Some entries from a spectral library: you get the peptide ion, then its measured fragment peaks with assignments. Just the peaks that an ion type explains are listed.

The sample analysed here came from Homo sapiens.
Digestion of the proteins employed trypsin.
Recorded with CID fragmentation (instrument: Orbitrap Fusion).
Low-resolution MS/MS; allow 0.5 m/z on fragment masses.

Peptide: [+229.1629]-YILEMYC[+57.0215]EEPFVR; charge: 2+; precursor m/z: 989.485
```text
518.3: 1.000 y4,
1461.7: 0.808 b9 isotope,
1460.6: 0.806 b9,
748.5: 0.634 b4,
1359.5: 0.584 y10,
1360.6: 0.549 y10 isotope,
1230.6: 0.499 y9,
393.2: 0.473 b1,
1472.7: 0.472 y11,
879.4: 0.462 b5,
506.3: 0.457 b2,
1331.6: 0.437 b8,
1332.5: 0.375 b8 isotope,
1231.5: 0.364 y9 isotope,
1099.5: 0.292 y8,
619.5: 0.249 b3,
936.5: 0.241 y7,
749.4: 0.228 b4 isotope,
1585.7: 0.226 y12,
519.3: 0.221 y4 isotope,
647.4: 0.213 y5,
880.5: 0.196 b5 isotope,
478.2: 0.168 a2,
1042.5: 0.146 b6,
1202.7: 0.134 b7,
937.6: 0.124 y7 isotope,
394.4: 0.099 b1 isotope,
507.5: 0.093 b2 isotope,
620.5: 0.091 b3 isotope,
365.1: 0.089 a1,
1203.6: 0.083 b7 isotope
```
Certainty: 99%

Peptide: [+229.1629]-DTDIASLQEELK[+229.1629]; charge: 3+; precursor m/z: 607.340
```text
723.3: 1.000 b11++,
666.7: 0.755 b10++,
376.3: 0.712 y1,
489.4: 0.314 y2,
464.4: 0.302 b7-H2O++,
618.4: 0.200 y3,
747.4: 0.168 y4,
473.5: 0.158 b7++,
601.9: 0.146 b9++,
745.4: 0.143 b5,
945.4: 0.143 b7,
377.3: 0.129 y1 isotope,
832.4: 0.110 b6,
946.5: 0.089 b7 isotope,
619.5: 0.084 y3 isotope,
1073.6: 0.074 b8,
490.4: 0.074 y2 isotope,
674.3: 0.068 b4,
833.6: 0.064 b6 isotope,
746.3: 0.062 b5 isotope,
748.5: 0.062 y4 isotope,
814.4: 0.051 b6-H2O,
875.4: 0.046 y5,
1074.5: 0.043 b8 isotope,
675.5: 0.039 b4 isotope,
876.5: 0.028 y5 isotope,
494.9: 0.028 y6++,
471.3: 0.023 y2-H2O,
561.2: 0.020 b3
```
Certainty: 99%

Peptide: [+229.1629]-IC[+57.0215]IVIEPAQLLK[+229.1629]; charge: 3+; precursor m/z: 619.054
```text
684.0: 1.000 b10++,
740.6: 0.701 b11++,
489.3: 0.489 y2,
376.2: 0.485 y1,
449.8: 0.466 y6++,
957.6: 0.344 b6,
490.2: 0.135 y2 isotope,
898.7: 0.080 y6,
958.6: 0.078 b6 isotope,
503.2: 0.072 b2,
715.3: 0.069 b4,
828.5: 0.067 b5,
377.3: 0.066 y1 isotope,
514.4: 0.050 y7++
```
Certainty: 99%

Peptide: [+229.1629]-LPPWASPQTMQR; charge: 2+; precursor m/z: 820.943
```text
649.9: 1.000 y11++,
1298.8: 0.946 y11,
343.3: 0.199 b1,
760.4: 0.069 y6,
918.5: 0.067 y8,
847.4: 0.062 y7,
315.2: 0.062 a1,
1201.6: 0.060 y10,
601.4: 0.057 y10++,
812.0: 0.056 precursor-H2O++,
641.0: 0.028 y11-H2O++,
1104.6: 0.028 y9,
881.5: 0.024 b6,
1466.8: 0.022 b11,
663.3: 0.012 y5,
1338.7: 0.012 b10,
1280.7: 0.011 y11-H2O
```
Certainty: 99%

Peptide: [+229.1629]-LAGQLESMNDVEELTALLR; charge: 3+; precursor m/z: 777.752
```text
957.3: 1.000 b16-H2O++,
1023.0: 0.490 b17++,
1079.5: 0.312 b18++,
880.3: 0.260 b14++,
472.3: 0.239 y4,
931.3: 0.209 y16++,
930.5: 0.201 b15++,
401.3: 0.193 y3,
573.3: 0.164 y5,
841.5: 0.148 b6,
944.6: 0.134 y8,
686.4: 0.126 y6,
815.6: 0.116 y7,
966.4: 0.105 b16++,
823.3: 0.097 b13++,
288.2: 0.089 y2,
945.6: 0.071 y8 isotope,
473.2: 0.056 y4 isotope,
712.4: 0.050 b5,
842.6: 0.049 b6 isotope,
402.2: 0.041 y3 isotope,
1043.6: 0.040 y9,
928.5: 0.040 b7,
1059.6: 0.039 b8,
1387.7: 0.032 b11,
574.5: 0.032 y5 isotope,
1158.7: 0.030 y10,
926.5: 0.029 y8-H2O,
1388.8: 0.029 b11 isotope,
745.8: 0.028 y13++,
1272.7: 0.025 y11,
929.4: 0.023 b7 isotope,
1044.6: 0.023 y9 isotope,
1060.7: 0.023 b8 isotope,
1159.8: 0.023 y10 isotope
```
Certainty: 99%